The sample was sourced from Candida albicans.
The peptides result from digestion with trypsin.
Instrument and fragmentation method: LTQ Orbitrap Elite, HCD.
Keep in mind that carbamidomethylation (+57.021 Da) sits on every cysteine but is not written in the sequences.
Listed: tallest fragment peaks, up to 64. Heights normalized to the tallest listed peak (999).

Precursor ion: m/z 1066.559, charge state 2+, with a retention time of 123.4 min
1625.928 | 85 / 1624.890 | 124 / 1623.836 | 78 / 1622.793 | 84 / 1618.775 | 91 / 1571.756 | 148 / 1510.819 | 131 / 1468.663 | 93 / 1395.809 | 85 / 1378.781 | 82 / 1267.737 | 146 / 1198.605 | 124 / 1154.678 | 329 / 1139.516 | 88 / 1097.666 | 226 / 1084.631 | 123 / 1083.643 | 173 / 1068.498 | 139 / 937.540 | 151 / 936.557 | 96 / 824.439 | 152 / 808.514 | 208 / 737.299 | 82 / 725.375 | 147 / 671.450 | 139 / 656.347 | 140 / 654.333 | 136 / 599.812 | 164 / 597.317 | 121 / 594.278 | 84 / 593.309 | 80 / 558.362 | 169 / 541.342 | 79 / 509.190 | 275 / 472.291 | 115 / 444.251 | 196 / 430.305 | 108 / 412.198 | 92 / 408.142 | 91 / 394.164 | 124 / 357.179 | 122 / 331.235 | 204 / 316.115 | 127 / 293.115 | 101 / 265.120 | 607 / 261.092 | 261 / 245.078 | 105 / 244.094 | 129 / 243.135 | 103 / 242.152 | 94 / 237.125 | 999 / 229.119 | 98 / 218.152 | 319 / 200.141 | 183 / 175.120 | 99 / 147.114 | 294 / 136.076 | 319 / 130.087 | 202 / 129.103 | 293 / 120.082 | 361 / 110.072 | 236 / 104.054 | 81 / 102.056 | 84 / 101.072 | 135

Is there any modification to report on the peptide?
None to report.

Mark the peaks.
147.114 is y1 +K, 218.152 is y2 +A, 331.235 is y3 +I, 430.305 is y4 +V, 558.362 is y5 +Q, 671.450 is y6 +I, 808.514 is y7 +H, 936.557 is y8 +Q, 1083.643 is y9 +F, 1154.678 is y10 +A, 1267.737 is y11 +L, 1395.809 is y12 +Q, 265.120 is b2 +TY, 394.164 is b3 +E, 509.190 is b4 +D, 737.299 is b6 +LD, 129.103 is y1-18, 130.087 is y1-17, 200.141 is y2-18, 541.342 is y5-17, 1378.781 is y12-17, 237.125 is a2, 229.119 is int DL, 242.152 is int QL, 244.094 is int DQ, 245.078 is int ED, 293.115 is int YE, 357.179 is int LDQ, 408.142 is int YED, 101.072 is imm(Q), 102.056 is imm(E), 110.072 is imm(H), 120.082 is imm(F), 136.076 is imm(Y)

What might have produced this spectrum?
{"TYEDLDQLAFQHIQVIAK": "99%"}

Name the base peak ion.
The peak at m/z 237.125 is assigned to a2, which represents the first 2 residues (TY), charge 1+, minus CO.

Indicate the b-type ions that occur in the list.
b2, b3, b4 and b6.